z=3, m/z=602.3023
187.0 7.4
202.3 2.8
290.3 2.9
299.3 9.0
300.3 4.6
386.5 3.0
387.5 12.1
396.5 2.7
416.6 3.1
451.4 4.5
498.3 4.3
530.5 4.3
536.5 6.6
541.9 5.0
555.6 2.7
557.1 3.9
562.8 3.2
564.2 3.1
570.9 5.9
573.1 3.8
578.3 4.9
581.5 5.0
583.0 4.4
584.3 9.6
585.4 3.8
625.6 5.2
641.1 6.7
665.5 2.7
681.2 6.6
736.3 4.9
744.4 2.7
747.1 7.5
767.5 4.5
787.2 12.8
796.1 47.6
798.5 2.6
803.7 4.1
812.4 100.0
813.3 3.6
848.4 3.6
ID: TLGATPSKAEIASHQMY [0.99]
Calculated monoisotopic mass: 1803.8825 Da; Precursor mass error: +1.4 ppm; Bonds covered: 7 of 16; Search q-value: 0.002; From protein: Type II secretion system protein (FXB42_03750, A0A5D0WTF1); Measured neutral mass: 1803.885 Da; Cleavage: one end was not made by the enzyme; Stretches of unproven order: T1-L2, A4-I11, H14-Q15
Annotated peaks: 387.5 [y10-H2O 3+], 570.9 [b12 2+], 578.3 [y4], 736.3 [y6], 747.1 [b15 2+], 767.5 [y14 2+], 787.2 [y15-H2O 2+], 796.1 [y15 2+], 812.4 [b16 2+]

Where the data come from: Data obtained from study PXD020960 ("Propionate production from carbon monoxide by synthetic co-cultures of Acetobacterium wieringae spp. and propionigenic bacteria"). Species listed for the study: Acetobacterium wieringae and Anaerotignum neopropionicum DSM 3847. Sample details: strain: Acetobacterium wieringae strain JM + Anaerotignum neopropionicum DSM 3847; material: cell pellet; treatment: carbon monoxide with 20 mM acetate; medium: basal medium with 1 mM formate, 0.1 g/L yeast extract, 20 mM acetate, CO/N2/CO2 (50:30:20) headspace; time: day 15; extract: SDS lysate, in-gel trypsin digest; fraction: gel slice 4. Proteins were digested with trypsin. Data were collected with CID fragmentation on LTQ Orbitrap. MS2 resolution: low (0.5 m/z tolerance).